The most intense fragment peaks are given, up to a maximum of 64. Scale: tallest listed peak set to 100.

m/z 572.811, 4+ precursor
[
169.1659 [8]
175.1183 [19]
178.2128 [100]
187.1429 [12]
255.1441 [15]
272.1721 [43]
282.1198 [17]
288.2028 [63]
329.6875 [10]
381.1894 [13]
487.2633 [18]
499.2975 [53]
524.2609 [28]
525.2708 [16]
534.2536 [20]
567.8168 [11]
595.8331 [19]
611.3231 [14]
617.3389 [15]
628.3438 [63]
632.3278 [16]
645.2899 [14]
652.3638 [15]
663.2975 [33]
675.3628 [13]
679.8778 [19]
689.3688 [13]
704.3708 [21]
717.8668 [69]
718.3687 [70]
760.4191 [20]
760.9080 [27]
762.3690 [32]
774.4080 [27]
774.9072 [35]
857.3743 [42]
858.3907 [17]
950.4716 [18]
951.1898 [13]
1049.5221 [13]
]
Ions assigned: y1 +R at 175.12, y2 +P at 272.17, y4 +NI at 499.30, y5 +E at 628.34, b3 +SGH at 282.12, b4 +V at 381.19, b9 at 1049.52, b9++ at 525.27, b11++ +IT at 632.33, b14++ +GGG at 717.87, b15++ +L at 774.41, y2-NH3 at 255.14, y5-NH3 at 611.32, y13-H2O++ at 679.88, b14++ 13C at 718.37, b15++ 13C at 774.91
Possible sequences: {"SGHVK(+114.04)AFAHITGGGLLENIPR": "99%"}
Mods: a diglycine remnant of ubiquitin on K5; Elemental formula: C101H162N32O29; Source protein: Trifunctional purine biosynthetic protein adenosine-3 (GART, P22102); Position in protein: 672-692; Species: Homo sapiens; Measured neutral mass: 2287.215 Da; Order not fixed by the main ion series: S1-H3, K5-H9, I10-T11, N18-I19

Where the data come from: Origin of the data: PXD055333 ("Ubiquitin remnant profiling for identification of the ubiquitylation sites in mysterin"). organism=Homo sapiens. The sample: strain: HEK293T; material: cells; genotype: mysterin ATPase mutant (K2426A/K2775A) overexpression; extract: K-ε-GG ubiquitin remnant peptide enrichment. Protease for the digest: trypsin. Fragmentation: HCD; instrument: Orbitrap Fusion Lumos.